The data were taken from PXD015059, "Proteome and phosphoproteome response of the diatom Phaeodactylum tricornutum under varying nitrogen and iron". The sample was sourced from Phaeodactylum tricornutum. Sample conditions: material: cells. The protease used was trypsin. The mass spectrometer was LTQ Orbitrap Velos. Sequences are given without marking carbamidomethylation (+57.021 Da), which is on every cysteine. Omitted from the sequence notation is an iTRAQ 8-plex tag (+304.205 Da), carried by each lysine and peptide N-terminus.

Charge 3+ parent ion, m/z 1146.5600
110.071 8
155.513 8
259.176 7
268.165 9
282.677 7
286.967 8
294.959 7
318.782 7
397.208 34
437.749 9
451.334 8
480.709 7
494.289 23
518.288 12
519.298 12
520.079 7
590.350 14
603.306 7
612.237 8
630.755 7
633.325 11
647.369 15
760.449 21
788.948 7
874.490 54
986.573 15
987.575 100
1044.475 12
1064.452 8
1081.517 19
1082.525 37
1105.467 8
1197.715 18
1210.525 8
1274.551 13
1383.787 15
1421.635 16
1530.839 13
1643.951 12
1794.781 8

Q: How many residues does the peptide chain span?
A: Peptide length = 28 residues.

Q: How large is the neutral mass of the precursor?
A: 3436.658 Da. Working: subtract the proton mass 1.00728 from the m/z, then multiply by 3.

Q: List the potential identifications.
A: DVAGINLPLGEFINSGDFETTYM[Oxidation]DETLR 99%

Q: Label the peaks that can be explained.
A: 518.288: y4 | 633.325: y5 +D | 1044.475: y8 +TYM[Oxidation] | 1274.551: y10 +ET | 1421.635: y11 +F | 1794.781: y15 | 519.298: b2 +DV | 590.350: b3 +A | 647.369: b4 +G | 760.449: b5 +I | 874.490: b6 +N | 987.575: b7 +L | 1197.715: b9 +PL | 1383.787: b11 +GE | 1530.839: b12 +F | 1643.951: b13 +I | 1081.517: y9-CH4SO | 268.165: internal PLG | 397.208: internal PLGE